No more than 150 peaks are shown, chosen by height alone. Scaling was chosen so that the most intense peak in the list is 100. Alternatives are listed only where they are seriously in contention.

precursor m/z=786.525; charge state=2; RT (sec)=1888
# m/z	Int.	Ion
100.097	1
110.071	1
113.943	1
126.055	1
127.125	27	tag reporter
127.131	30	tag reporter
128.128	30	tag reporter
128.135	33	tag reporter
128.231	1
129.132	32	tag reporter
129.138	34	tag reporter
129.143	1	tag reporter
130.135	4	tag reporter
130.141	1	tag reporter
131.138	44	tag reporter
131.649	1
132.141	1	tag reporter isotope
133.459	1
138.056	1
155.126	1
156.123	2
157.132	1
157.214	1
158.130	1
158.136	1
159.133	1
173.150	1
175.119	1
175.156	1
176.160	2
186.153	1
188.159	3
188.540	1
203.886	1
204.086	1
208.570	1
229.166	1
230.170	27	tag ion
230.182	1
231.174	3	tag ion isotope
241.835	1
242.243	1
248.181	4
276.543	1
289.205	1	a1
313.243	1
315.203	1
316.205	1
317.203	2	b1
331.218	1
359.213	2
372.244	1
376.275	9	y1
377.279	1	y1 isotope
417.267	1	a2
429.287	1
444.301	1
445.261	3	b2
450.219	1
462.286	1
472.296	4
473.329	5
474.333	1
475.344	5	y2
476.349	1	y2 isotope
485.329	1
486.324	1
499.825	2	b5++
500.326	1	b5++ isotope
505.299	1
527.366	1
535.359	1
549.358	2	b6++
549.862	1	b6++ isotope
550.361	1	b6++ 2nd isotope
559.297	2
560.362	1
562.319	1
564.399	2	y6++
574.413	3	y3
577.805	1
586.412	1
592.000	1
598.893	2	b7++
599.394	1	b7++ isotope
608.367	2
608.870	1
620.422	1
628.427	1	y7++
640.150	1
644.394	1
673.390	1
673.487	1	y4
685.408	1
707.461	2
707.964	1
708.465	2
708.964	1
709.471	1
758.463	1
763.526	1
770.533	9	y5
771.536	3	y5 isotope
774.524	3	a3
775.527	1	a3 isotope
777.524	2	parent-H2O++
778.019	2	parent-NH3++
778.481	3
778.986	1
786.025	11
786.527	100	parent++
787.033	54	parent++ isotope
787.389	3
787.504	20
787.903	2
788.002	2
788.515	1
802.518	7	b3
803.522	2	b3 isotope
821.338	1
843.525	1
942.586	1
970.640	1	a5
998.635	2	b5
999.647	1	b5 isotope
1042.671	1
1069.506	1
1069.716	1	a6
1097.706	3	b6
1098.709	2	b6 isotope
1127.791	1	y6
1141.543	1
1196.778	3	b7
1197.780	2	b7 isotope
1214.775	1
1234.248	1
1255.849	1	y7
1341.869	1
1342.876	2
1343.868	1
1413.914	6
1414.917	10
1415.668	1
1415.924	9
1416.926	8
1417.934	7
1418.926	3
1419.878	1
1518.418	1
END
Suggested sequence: [+229.1629]-SQK[+229.1629]PVVVK[+229.1629] (99%)
Chemical formula: C64[13C]12H133N14[15N]3O17 | Cleavages seen: 7 of 7 | Source protein: Large ribosomal subunit protein eL28 (RPL28, I3JKP6) | Location: 125-132 | Observed mass: 1571.035 Da

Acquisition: Organism of origin: Oreochromis niloticus niloticus. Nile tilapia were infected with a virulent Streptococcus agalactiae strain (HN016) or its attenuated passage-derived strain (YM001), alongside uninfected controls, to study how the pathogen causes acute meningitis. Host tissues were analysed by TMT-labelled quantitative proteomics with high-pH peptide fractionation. Experimental condition: fraction: 10. Protein digestion was performed with trypsin. Instrument: Q Exactive, HCD.